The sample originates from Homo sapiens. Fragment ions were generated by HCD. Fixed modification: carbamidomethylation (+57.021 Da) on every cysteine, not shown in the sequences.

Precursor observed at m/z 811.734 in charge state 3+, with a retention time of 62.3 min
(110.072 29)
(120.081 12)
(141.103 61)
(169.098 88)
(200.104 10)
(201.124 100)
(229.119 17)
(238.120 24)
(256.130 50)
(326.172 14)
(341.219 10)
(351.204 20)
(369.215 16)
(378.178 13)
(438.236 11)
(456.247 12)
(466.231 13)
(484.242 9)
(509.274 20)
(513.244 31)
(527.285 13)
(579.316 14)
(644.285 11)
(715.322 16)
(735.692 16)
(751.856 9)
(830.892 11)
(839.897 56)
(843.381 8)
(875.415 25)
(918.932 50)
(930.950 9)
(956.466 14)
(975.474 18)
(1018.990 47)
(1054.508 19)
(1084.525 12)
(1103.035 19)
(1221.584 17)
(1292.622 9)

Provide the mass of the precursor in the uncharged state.
From (m/z − 1.00728) × 3 we get 2432.180 Da.

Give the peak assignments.
H immonium: 110.072
internal PA-CO: 141.103
internal PA: 169.098
internal QA: 200.104
a2: 201.124
b2: 229.119
internal PAS-H2O: 238.120
internal PAS: 256.130
b3: 326.172
internal LPAS: 369.215
a5: 456.247
b5-H2O: 466.231
b5: 484.242
y5: 513.244
internal PASLSA: 527.285
b6-H2O: 579.316
y6: 644.285
y7: 715.322
y22+++: 735.692
y16-H2O++: 830.892
y16++: 839.897
y8: 843.381
y17++: 875.415
y18++: 918.932
y9: 956.466
y19++: 975.474
y20++: 1018.990
y21++: 1054.508
y10: 1084.525
y22++: 1103.035
y11: 1221.584
y12: 1292.622

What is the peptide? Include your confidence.
DLPASLSAPMSAAHQLQAMHAQSA - 99%